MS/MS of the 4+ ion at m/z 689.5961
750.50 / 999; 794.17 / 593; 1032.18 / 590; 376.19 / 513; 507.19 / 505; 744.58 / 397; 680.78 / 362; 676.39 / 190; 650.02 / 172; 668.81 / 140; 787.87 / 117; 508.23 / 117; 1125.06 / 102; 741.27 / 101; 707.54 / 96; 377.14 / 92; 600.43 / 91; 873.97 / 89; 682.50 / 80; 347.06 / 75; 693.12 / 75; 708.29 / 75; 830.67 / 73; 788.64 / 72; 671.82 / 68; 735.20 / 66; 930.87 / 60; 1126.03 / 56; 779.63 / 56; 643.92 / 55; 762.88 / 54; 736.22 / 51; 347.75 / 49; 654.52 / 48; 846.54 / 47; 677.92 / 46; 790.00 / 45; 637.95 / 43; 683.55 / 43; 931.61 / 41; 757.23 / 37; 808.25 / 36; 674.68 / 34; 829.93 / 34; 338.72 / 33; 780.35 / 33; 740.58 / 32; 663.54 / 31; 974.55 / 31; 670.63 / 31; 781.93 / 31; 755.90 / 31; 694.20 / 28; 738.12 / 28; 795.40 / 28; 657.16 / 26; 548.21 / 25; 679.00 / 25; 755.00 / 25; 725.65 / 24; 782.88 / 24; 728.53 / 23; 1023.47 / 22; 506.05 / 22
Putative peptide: (+229.16)-IAELEEERSQGSTSNSDWMK(+229.16) (0.99)
Chemical formula: C110[13C]8H189N29[15N]2O42S
Precursor mass error: +0.6 ppm
Intensity explained: 35%
Bonds covered: 8 of 19
Source protein: Microtubule-associated protein 1B (Map1b, P14873)
Protein positions: 328-347
Measured neutral mass: 2754.355 Da
Stretches of unproven order: I1-R8, S9-Q10, G11-S14
Fragment assignments: 1032.18 b17 2+, 376.19 y1, 507.19 y2, 676.39 y3-NH3, 508.23 y2 M+1, 1125.06 b18 2+, 707.54 b10 2+, 377.14 y1 M+1, 600.43 b8 2+, 873.97 b14 2+, 930.87 b15 2+, 808.25 y4, 974.55 b16 2+

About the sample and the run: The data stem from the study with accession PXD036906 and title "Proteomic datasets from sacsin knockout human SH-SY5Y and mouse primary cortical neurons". Taxonomy: Mus musculus. Proteins were cut into peptides with trypsin. Note that fragmentation was by CID. Expect fragment mass errors of up to 0.5 m/z.